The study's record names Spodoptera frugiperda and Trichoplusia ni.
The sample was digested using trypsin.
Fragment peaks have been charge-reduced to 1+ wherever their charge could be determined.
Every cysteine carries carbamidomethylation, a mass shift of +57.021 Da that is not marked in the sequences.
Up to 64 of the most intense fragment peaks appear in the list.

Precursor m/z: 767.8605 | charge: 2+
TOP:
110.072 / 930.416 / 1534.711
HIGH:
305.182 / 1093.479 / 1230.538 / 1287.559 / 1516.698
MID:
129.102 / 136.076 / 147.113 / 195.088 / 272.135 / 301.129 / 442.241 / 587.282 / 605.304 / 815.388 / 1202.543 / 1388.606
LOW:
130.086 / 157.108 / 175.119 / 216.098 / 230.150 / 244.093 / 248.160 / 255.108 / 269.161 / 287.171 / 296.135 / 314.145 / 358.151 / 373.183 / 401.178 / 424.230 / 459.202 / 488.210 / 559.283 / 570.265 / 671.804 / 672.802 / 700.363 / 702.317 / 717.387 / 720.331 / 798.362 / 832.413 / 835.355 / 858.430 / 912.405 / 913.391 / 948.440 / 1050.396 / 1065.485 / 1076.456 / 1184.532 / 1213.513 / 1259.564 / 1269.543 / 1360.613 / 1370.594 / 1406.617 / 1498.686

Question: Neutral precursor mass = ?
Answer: Take the m/z, subtract 1.00728, multiply what remains by 2, and you get 1533.706 Da.

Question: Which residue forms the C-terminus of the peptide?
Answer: Lysine (K)

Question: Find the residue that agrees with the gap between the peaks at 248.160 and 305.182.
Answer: The distance between the peaks is 57.022, which fits the residue mass of glycine (G), 57.021.

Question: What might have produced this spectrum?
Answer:
* RDESVIDDYHGTK [almost certain, 99%]

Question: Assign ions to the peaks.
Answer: 110.072 imm. H, 129.102 y1-H2O, 130.086 y1-NH3, 136.076 imm. Y, 147.113 y1, 195.088 internal-HG, 230.150 y2-H2O, 248.160 y2, 255.108 b2-NH3, 272.135 b2, 287.171 y3-H2O, 296.135 internal-HGT, 301.129 internal-YH, 305.182 y3, 358.151 internal-YHG, 373.183 a3, 401.178 b3, 424.230 y4-H2O, 442.241 y4, 459.202 internal-YHGT, 488.210 b4, 559.283 a5, 587.282 b5, 605.304 y5, 700.363 b6, 702.317 y6-H2O, 720.331 y6, 798.362 b7-NH3, 815.388 b7, 835.355 y7, 912.405 b8-H2O, 913.391 b8-NH3, 930.416 b8, 948.440 y8, 1065.485 a9, 1076.456 b9-NH3, 1093.479 b9, 1202.543 a10, 1213.513 b10-NH3, 1230.538 b10, 1259.564 a11, 1269.543 b11-H2O, 1287.559 b11, 1360.613 y12-H2O, 1370.594 b12-H2O, 1388.606 b12, 1534.711 precursor

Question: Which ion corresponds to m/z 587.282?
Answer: That's b5 at m/z 587.282, in other words the first 5 residues (RDESV), charge 1+.

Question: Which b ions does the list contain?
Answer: b2, b3, b4, b5, b6, b7, b8, b9, b10, b11 and b12.